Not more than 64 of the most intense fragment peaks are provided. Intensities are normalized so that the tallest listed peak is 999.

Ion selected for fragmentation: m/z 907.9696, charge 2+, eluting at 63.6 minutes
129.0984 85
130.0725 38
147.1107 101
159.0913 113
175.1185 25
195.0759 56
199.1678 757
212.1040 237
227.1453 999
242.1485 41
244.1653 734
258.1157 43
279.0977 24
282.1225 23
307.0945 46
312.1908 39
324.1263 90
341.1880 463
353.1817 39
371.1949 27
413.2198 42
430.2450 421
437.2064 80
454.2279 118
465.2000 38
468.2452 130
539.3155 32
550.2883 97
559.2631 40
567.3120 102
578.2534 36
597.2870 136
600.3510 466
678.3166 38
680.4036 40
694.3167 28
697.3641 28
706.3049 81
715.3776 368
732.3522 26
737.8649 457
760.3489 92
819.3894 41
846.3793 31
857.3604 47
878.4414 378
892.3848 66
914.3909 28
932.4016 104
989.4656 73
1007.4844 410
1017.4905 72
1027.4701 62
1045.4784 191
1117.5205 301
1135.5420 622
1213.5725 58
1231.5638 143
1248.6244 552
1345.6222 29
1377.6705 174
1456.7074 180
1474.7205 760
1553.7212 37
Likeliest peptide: ILNPEIQEYN[Deamidated]GIWPK
Reliability: confident, 99%
Modified residues: deamidation on N10 | Elemental formula: C85H127N19O25 | Monoisotopic mass: 1813.9251 Da | Matched intensity: 62% | Bonds covered: 11 of 14 | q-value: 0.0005 | Precursor neutral mass: 1813.925 Da | Order taken from the database: I1-N3, G11-I12
Annotation:
y1: 147.1107
y2: 244.1653
y3: 430.2450
y5: 600.3510
y6: 715.3776
y7: 878.4414
y8: 1007.4844
y9: 1135.5420
y10: 1248.6244
y11: 1377.6705
y12: 1474.7205
y12++: 737.8649
b5: 567.3120
b6: 680.4036
y3-NH3: 413.2198
y8-H2O: 989.4656
y12-H2O: 1456.7074
b5-NH3: 550.2883
a5: 539.3155
internal-NP: 212.1040
internal-IQ: 242.1485
internal-YN[Deamidated]: 279.0977
internal-EIQ-H2O: 353.1817
internal-EIQ: 371.1949
internal-LNPE: 454.2279
internal-PEIQ: 468.2452
internal-PEIQE: 597.2870
internal-PEIQEY: 760.3489
immonium W: 159.0913

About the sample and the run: Organism: Acipenser baerii. Peptides were produced with trypsin as the protease. Run on Orbitrap Exploris 480.